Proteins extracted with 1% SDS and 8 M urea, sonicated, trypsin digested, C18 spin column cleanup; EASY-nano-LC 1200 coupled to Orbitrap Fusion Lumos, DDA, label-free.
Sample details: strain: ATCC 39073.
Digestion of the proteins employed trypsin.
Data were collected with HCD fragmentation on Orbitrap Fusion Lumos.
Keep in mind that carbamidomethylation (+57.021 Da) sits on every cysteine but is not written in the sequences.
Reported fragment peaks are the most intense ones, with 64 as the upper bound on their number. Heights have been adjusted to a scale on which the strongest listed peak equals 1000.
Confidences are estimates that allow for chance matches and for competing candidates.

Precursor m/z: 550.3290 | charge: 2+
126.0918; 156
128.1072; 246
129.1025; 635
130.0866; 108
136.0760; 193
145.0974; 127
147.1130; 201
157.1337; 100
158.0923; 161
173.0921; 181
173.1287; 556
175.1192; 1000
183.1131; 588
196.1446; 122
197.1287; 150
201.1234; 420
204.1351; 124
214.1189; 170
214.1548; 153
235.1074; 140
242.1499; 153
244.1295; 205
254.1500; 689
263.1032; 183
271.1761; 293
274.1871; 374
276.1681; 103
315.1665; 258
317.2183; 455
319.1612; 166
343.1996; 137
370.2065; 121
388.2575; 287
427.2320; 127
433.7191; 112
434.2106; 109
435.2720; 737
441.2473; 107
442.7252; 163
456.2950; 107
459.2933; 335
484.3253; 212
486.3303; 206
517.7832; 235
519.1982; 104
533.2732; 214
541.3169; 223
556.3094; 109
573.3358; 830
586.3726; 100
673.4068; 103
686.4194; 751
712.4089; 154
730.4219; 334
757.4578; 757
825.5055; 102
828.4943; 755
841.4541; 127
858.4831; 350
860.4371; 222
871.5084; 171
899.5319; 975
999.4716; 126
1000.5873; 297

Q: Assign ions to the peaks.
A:
899.5319: y9+
573.3358: y5+
757.4578: y7+
828.4943: y8+
686.4194: y6+
254.1500: b3-H2O+
129.1025: y1-H2O+
183.1131: b2-H2O+
173.1287: a2+
317.2183: y2+
201.1234: b2+
459.2933: y4+
1000.5873: y10+
388.2575: y3+
315.1665: internal-TAAA
541.3169: parent-H2O++
244.1295: internal-TAA
147.1130: y1+
173.0921: internal-TA
214.1189: internal-AAA
126.0918: imm. K(ac)-NH3
214.1548: internal-AK(ac)-CO
242.1499: internal-AK(ac)
343.1996: b4+
145.0974: internal-TA-CO
427.2320: internal-NAAK(ac)
370.2065: internal-AAIN
556.3094: y5-NH3+
130.0866: y1-NH3+

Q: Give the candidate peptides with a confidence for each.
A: VTAAAINAAK(ac)K
Posterior probability: 0.90

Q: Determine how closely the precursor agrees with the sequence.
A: Calc. m/z 550.3271, error +3.4 ppm.

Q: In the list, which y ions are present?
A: y1, y2, y3, y4, y5, y6, y7, y8, y9 and y10.